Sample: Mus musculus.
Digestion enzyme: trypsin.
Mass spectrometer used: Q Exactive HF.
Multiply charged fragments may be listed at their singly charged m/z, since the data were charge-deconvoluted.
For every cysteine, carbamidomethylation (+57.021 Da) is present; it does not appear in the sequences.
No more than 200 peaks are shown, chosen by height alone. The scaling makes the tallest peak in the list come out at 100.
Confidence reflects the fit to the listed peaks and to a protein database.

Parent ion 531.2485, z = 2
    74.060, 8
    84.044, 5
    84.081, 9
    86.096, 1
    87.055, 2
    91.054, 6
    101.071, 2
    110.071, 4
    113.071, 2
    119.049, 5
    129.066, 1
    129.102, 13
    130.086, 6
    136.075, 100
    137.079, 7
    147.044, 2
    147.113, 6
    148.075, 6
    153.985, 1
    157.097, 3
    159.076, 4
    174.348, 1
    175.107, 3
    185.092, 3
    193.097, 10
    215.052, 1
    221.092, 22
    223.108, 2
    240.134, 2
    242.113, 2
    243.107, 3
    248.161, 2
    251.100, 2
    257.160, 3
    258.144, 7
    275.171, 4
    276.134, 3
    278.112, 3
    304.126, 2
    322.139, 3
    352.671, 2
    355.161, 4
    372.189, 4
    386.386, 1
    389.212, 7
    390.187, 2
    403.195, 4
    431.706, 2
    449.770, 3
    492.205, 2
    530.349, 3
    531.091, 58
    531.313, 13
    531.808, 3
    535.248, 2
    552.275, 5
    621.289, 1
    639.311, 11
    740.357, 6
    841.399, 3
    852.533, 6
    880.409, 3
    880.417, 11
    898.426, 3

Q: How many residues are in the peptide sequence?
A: The peptide is 9 residues long.

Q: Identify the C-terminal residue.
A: K, lysine.

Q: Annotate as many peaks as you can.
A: 74.060: immonium T; 84.044: immonium Q-NH3; 84.081: immonium K-NH3; 87.055: immonium N; 101.071: immonium Q; 129.102: y1-H2O; 130.086: y1-NH3; 136.075: immonium Y; 137.079: immonium Y isotope; 147.113: y1; 159.076: GT internal; 193.097: a2; 221.092: b2; 243.107: NQ internal; 257.160: y2-H2O; 258.144: y2-NH3; 275.171: y2; 278.112: YN internal; 304.126: b3-H2O; 322.139: b3; 372.189: y3-NH3; 389.212: y3; 492.205: b5-H2O; 535.248: y4-NH3; 552.275: y4; 639.311: y5; 740.357: y6; 841.399: y7; 880.417: y8-H2O; 898.426: y8

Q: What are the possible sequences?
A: YGTTSYNQK
Match probability: 99%

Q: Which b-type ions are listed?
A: b2 and b3.

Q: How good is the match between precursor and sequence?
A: That is an error of -0.1 ppm, since the calculated m/z is 531.2485.

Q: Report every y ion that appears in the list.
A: y1, y2, y3, y4, y5, y6, y7 and y8.